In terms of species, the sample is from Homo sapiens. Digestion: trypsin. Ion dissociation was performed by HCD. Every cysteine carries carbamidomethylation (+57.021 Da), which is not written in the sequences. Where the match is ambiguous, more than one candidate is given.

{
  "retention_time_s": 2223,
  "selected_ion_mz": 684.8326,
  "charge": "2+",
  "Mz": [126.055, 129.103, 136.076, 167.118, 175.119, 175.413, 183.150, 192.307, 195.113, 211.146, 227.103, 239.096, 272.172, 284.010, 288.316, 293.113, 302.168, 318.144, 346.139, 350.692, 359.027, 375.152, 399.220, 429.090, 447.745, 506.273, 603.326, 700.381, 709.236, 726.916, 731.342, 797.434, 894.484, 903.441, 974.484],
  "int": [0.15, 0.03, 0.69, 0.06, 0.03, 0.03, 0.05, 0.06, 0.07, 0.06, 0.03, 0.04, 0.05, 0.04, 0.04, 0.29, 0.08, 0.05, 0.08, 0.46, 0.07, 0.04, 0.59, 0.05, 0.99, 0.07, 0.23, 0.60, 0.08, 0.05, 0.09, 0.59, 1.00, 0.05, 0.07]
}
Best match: (-17.03)-QAYEPPPPPAYR
P(correct): 0.99
PTMs: cyclisation to pyroglutamate on the N-terminus | Calculated monoisotopic mass: 1367.6510 Da | Error: -0.3 ppm | Matched intensity: 84% | Bond coverage: 7 of 11 | Source protein: Thyroid receptor-interacting protein 6 (TRIP6, Q15654) | Protein positions: 121-132 | Observed mass: 1367.651 Da
Ions assigned:
  175.119 y1
  506.273 y4
  603.326 y5
  700.381 y6
  350.692 y6^2
  797.434 y7
  399.220 y7^2
  894.484 y8
  447.745 y8^2
  346.139 b3
  318.144 a3
  167.118 internal-PP-28
  195.113 internal-PP
  227.103 internal-EP
  293.113 internal-YE
  136.076 immonium Y